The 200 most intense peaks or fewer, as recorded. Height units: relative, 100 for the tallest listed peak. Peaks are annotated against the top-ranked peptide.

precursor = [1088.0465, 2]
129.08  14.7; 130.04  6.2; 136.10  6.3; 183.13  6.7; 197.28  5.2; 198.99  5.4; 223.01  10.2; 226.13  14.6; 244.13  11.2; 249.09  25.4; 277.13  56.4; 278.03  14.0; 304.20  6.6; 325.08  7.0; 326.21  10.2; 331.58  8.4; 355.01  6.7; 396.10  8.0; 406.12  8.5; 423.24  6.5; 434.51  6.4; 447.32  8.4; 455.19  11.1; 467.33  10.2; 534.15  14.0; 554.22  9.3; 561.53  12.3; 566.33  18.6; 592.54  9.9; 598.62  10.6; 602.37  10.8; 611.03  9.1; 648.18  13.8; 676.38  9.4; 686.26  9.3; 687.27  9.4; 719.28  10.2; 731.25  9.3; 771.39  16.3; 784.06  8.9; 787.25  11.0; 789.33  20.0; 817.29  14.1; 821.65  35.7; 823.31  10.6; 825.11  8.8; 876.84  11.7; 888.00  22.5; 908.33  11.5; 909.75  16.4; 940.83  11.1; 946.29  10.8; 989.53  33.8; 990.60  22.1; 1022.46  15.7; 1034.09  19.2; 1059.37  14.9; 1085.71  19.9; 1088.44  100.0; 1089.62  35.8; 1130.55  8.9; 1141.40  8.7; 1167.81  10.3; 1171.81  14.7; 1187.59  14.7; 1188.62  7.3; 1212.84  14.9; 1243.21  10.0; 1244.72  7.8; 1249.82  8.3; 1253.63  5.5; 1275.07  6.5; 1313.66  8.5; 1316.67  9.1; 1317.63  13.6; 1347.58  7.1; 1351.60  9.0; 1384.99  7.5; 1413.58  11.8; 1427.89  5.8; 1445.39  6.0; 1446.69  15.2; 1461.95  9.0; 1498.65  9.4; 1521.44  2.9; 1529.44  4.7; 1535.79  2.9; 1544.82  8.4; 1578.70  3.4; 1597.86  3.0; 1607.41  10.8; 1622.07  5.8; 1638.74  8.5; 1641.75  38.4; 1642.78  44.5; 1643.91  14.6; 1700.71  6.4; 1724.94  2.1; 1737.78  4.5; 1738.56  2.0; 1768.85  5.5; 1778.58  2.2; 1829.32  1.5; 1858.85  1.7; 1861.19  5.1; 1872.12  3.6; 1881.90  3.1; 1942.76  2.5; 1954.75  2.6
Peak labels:
m/z 304.20: y(2)
m/z 789.33: y(6)
m/z 989.53: y(8)
m/z 1187.59: y(10)
m/z 1316.67: y(11)
m/z 1544.82: y(13)
m/z 1641.75: y(14)
m/z 821.65: y(14)++
m/z 277.13: b(2)
m/z 406.12: b(3)
m/z 534.15: b(4)
m/z 1872.12: b(16)
m/z 771.39: y(6)-H2O
m/z 1881.90: y(16)-NH3
m/z 1597.86: b(14)-NH3
m/z 249.09: a(2)
m/z 990.60: y(8) isotope
m/z 1188.62: y(10) isotope
m/z 1642.78: y(14) isotope
Top hit: FEEQPVEEVVTVVEEKER
How sure: 99%
Modified residues: none | Theoretical neutral mass: 2174.0743 Da | Precursor error: +1.9 ppm | Intensity explained: 28% | Backbone bonds with an ion: 9 of 17 | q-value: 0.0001 | Residues whose order the peaks leave open: F1-E2, V6-E7, T11-V12, V13-K16, E17-R18

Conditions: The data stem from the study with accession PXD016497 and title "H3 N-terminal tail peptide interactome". Origin (species): Xenopus laevis. Conditions of this sample: material: egg extract; extract: biotinylated H3.3 N-terminal tail peptide pull-down, streptavidin beads. The proteins underwent trypsin digestion. Fragmentation was carried out by HCD, with Orbitrap Fusion as the instrument. Expect fragment mass errors of up to 0.5 m/z.